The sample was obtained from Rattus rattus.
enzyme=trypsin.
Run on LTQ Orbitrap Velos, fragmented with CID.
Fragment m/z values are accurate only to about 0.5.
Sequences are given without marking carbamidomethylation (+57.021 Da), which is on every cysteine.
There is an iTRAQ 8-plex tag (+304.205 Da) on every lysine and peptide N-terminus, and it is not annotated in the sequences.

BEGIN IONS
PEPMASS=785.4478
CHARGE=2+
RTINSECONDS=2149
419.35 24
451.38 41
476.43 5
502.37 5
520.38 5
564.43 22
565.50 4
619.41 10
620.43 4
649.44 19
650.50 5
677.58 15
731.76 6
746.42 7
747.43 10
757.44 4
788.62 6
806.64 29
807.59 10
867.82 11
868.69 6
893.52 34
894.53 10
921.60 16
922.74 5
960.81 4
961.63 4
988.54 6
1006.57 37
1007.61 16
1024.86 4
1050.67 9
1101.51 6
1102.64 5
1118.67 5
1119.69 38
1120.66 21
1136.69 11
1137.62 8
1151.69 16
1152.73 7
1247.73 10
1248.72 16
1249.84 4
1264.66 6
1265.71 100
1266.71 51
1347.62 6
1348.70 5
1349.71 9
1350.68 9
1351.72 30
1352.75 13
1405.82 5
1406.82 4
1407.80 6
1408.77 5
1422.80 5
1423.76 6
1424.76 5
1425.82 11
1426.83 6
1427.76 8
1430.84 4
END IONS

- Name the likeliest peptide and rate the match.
  1. NTEDEILK	0.99

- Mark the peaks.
  451.38 y1; 1119.69 b7; 1006.57 b6; 893.52 b5; 806.64 y4; 419.35 b1; 564.43 y2; 1120.66 b7 isotope; 649.44 b3; 1007.61 b6 isotope; 921.60 y5; 1151.69 y7; 677.58 y3; 747.43 b4-17; 807.59 y4 isotope; 894.53 b5 isotope; 1050.67 y6; 1152.73 y7 isotope; 746.42 b4-18; 788.62 y4-18; 988.54 b6-18; 922.74 y5 isotope; 502.37 b2-18; 650.50 b3 isotope; 520.38 b2; 565.50 y2 isotope

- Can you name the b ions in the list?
  b1, b2, b3, b5, b6 and b7.